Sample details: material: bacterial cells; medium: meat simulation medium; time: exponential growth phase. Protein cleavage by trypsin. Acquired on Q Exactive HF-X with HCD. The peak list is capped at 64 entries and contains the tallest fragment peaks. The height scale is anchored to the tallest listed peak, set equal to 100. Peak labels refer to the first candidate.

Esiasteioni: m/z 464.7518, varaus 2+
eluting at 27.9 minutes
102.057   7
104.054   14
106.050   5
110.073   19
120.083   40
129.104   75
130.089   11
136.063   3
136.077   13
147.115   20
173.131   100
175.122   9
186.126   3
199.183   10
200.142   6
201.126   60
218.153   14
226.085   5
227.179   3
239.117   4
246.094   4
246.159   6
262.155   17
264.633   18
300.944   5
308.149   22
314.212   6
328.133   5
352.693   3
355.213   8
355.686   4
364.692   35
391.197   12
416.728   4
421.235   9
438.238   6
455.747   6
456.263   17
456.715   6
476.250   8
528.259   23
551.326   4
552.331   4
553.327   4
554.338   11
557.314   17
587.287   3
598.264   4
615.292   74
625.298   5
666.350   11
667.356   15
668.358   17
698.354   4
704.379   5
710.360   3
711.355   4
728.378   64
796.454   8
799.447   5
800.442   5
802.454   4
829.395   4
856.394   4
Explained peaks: a2 (173.131), y5 (615.292), y6 (728.378), b2 (201.126), y6++ (364.692), y4 (528.259), y5++ (308.149), imm(H) (110.073), y4++ (264.633), y2 (262.155), b6 (667.356), y3 (391.197), internal LL-CO (199.183), y1 (175.122), y7++ (421.235), imm(E) (102.057), b3 (314.212), p-H2O++ (455.747), y6-H2O++ (355.686), y6-NH3 (711.355), y5-NH3 (598.264), internal LL (227.179)
Best hit: SLLSHESR
Chance of being right: 0.99
Formula: C38H65N13O14
Calculated monoisotopic mass: 927.4774 Da
Error: +12.5 ppm
Matched intensity: 57%
Bonds covered: 7 of 7
Observed mass: 927.489 Da
Order not shown by the fragments: none